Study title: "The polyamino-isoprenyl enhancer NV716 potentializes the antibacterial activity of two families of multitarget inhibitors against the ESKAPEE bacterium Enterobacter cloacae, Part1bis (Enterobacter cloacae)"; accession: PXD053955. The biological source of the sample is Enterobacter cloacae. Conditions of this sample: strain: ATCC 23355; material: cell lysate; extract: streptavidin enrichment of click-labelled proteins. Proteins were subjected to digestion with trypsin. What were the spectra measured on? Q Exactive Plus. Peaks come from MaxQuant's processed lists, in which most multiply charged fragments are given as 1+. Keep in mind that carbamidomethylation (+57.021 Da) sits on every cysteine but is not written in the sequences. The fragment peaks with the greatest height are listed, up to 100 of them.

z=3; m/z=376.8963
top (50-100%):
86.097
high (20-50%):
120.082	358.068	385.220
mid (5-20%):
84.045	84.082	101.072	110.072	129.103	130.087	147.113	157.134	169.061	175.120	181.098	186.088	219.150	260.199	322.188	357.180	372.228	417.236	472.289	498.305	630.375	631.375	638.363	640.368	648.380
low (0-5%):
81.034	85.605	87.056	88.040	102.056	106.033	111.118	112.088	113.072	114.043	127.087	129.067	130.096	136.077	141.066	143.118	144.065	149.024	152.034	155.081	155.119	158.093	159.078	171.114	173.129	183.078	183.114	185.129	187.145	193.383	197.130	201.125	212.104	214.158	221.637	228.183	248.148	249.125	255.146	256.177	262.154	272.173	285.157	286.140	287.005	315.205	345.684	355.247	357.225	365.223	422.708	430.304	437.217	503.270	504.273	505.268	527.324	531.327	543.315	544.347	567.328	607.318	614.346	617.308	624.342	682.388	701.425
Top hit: RVEISNGLLK - 0.99
PTMs: none
Error: +0.7 ppm
Neutral mass: 1127.667 Da
Order not fixed by the main ion series: R1-V2
Peak assignments:
86.097 Imm-L/I
385.220 b3+
129.103 y1-H2O+
147.113 y1+
84.082 Imm-K-NH3
130.087 y1-NH3+
631.375 y6+
84.045 Imm-E-H2O
498.305 b4+
260.199 y2+
357.225 a3+
544.347 y5+
256.177 b2+
285.157 int. NGL
102.056 Imm-E
430.304 y4+
87.056 Imm-N
112.088 Imm-R-NH3
187.145 y3++
228.183 a2+
527.324 y5-NH3+
567.328 b5-H2O+